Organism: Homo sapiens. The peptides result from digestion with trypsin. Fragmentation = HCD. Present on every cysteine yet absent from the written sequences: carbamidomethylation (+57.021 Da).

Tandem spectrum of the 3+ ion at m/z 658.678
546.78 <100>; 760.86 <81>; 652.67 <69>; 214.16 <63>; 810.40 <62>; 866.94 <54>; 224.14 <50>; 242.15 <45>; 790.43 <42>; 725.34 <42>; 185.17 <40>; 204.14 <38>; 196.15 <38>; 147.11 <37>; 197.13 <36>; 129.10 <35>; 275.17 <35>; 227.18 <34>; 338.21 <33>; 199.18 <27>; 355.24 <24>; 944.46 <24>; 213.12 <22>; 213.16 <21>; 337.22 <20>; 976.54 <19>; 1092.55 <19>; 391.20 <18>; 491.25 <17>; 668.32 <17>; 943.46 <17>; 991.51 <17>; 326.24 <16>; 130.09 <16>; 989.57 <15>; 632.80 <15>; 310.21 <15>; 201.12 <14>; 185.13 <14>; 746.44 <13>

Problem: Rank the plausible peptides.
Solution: QLIVANAGDSRCVVSEAGK (99%)

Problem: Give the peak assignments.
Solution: [(147.11, "y1"), (204.14, "y2"), (275.17, "y3"), (491.25, "y5"), (1092.55, "y10"), (546.78, "y10^2+"), (632.80, "y12^2+"), (668.32, "y13^2+"), (725.34, "y14^2+"), (760.86, "y15^2+"), (810.40, "y16^2+"), (866.94, "y17^2+"), (242.15, "b2"), (355.24, "b3"), (129.10, "y1-H2O"), (130.09, "y1-NH3"), (224.14, "b2-H2O"), (337.22, "b3-H2O"), (338.21, "b3-NH3"), (214.16, "a2"), (652.67, "precursor-H2O^3+"), (185.17, "internal IV-CO"), (199.18, "internal LI-CO"), (213.16, "internal IV"), (227.18, "internal LI"), (326.24, "internal LIV")]

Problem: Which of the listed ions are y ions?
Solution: y1, y2, y3, y5, y10, y12, y13, y14, y15, y16 and y17.

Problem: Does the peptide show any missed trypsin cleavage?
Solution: 1 found, after R11.